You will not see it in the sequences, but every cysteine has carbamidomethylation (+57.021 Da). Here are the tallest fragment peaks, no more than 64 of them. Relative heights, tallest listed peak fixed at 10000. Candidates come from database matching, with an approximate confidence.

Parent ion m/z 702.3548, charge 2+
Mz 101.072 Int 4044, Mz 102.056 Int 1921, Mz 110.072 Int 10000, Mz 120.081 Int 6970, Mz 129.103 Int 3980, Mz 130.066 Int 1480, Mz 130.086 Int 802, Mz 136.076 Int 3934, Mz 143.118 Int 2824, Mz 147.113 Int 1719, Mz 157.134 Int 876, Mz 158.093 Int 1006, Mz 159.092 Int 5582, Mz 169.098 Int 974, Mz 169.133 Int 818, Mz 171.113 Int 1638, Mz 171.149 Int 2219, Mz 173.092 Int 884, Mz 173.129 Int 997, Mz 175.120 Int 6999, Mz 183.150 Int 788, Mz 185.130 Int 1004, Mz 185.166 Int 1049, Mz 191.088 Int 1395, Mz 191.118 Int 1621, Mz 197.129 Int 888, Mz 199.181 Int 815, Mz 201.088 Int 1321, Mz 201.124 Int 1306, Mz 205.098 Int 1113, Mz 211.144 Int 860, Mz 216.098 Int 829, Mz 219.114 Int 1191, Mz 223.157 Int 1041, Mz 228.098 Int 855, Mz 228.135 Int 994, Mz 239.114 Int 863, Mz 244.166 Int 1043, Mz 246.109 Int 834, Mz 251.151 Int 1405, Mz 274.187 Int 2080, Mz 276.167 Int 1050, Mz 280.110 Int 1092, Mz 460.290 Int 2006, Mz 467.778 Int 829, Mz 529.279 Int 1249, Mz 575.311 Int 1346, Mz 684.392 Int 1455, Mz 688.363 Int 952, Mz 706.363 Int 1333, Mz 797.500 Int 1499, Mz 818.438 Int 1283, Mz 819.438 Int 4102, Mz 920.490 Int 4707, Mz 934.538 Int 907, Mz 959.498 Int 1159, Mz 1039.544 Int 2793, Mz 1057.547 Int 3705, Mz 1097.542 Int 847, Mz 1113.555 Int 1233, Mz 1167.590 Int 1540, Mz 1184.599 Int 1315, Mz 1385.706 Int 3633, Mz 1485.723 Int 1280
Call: AFQHTLMDALTR (confidence 90%)
Mods: none | Formula: C61H98N18O18S | Monoisotopic mass: 1402.7027 Da | Explained intensity: 47%
Peaks accounted for: 101.07: immonium Q; 110.07: immonium H; 120.08: immonium F; 157.13: int. AL-28; 158.09: y(1)-17; 175.12: y(1); 185.13: int. AL; 191.12: a(2); 219.11: b(2); 239.11: int. HT; 276.17: y(2); 460.29: y(4); 529.28: y(9)^2+; 575.31: y(5); 706.36: y(6); 819.44: y(7); 920.49: y(8); 1039.54: y(9)-18; 1057.55: y(9); 1167.59: y(10)-18

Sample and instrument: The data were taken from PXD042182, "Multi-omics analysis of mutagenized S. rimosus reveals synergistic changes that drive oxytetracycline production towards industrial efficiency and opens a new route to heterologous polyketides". The sample derives from Streptomyces rimosus subsp. rimosus. The proteins were cleaved with trypsin. The instrument used was Q Exactive HF. The software merged each recognised isotope cluster into one peak at charge 1.